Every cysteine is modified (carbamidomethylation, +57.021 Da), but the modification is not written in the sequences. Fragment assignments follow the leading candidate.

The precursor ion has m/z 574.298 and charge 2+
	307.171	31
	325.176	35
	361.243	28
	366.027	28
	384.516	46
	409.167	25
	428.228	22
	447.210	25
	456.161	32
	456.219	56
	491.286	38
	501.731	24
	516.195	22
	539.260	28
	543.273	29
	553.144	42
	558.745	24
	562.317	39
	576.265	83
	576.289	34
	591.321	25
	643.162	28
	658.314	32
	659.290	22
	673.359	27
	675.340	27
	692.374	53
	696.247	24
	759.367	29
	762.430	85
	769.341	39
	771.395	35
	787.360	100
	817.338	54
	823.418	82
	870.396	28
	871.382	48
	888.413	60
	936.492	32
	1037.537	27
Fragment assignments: 361.24 y3 +TLK | 591.32 y5 +TE | 692.37 y6 +T | 823.42 y7 +M | 936.49 y8 +I | 456.22 b4 | 658.31 b6 +TT | 787.36 b7 +E | 888.41 b8 +T | 675.34 y6-NH3 | 307.17 b3-H2O | 539.26 b5-H2O | 769.34 b7-H2O | 870.40 b8-H2O | 871.38 b8-NH3 | 428.23 a4 | 759.37 a7
Call: QT(-h2o)IMTTETLK 80%

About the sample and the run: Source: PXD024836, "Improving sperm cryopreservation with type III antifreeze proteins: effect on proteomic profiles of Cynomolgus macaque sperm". The sample: organism: Macaca fascicularis; material: sperm. Protein digestion was performed with trypsin. Acquisition was done on timsTOF Pro.